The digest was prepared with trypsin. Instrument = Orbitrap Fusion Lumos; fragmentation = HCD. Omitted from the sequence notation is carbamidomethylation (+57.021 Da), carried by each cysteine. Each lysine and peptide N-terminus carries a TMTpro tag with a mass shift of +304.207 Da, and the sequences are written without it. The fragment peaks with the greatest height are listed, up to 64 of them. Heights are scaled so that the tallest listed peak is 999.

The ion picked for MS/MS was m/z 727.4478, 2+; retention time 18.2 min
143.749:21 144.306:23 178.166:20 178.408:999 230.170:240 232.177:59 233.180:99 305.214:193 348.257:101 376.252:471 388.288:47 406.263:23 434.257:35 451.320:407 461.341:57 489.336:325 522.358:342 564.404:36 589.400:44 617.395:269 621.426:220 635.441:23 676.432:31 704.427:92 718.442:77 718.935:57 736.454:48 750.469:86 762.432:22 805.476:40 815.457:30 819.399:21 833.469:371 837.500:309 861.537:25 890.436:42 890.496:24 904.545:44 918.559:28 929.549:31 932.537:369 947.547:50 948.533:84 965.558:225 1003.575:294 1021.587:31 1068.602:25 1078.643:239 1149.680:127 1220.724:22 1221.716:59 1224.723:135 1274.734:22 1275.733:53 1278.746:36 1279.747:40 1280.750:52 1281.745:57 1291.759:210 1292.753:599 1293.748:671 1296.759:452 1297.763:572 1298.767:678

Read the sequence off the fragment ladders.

The 2+ precursor at m/z 727.4478 corresponds to a neutral mass of 1452.881 Da.

From a start of water plus a proton (19.018), the y ions read from the C-terminal end:
y1 451.320: +432.302 = K(+304.21)
y2 522.358: +71.038 = A
y3 621.426: +99.068 = V
y4 750.469: +129.043 = E
y5 837.500: +87.031 = S
y6 965.558: +128.058 = Q
y7 1078.643: +113.085 = L/I
Between the last y ion and the whole peptide (MH+): 375.25 = A with the terminal +304.21

The b-ion series, read from the N-terminus, with a start of 1.007 (one proton):
b1 376.252: +375.245 = A with the terminal +304.21
b2 489.336: +113.084 = L/I
b3 617.395: +128.059 = Q
b4 704.427: +87.032 = S
b5 833.469: +129.042 = E
b6 932.537: +99.068 = V
b7 1003.575: +71.038 = A
Difference between MH+ less water and the last b ion: 432.30 = K(+304.21)

Matched to AIQSEVAK, 1452.880 Da calc. The mass differences alone cannot distinguish L from I.

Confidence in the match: 0.99
Fragment annotation: 376.25 (b1) | 451.32 (y1) | 833.47 (b5) | 932.54 (b6) | 522.36 (y2) | 489.34 (b2) | 837.50 (y5) | 1003.58 (b7) | 617.40 (b3) | 1078.64 (y7) | 965.56 (y6) | 621.43 (y3) | 305.21 (whole tag) | 348.26 (a1) | 704.43 (b4) | 750.47 (y4) | 948.53 (y6-NH3) | 718.44 (prec-H2O++) | 718.94 (prec-NH3++) | 461.34 (a2) | 947.55 (y6-H2O) | 589.40 (a3) | 904.55 (a6) | 805.48 (a5) | 676.43 (a4) | 815.46 (b5-H2O)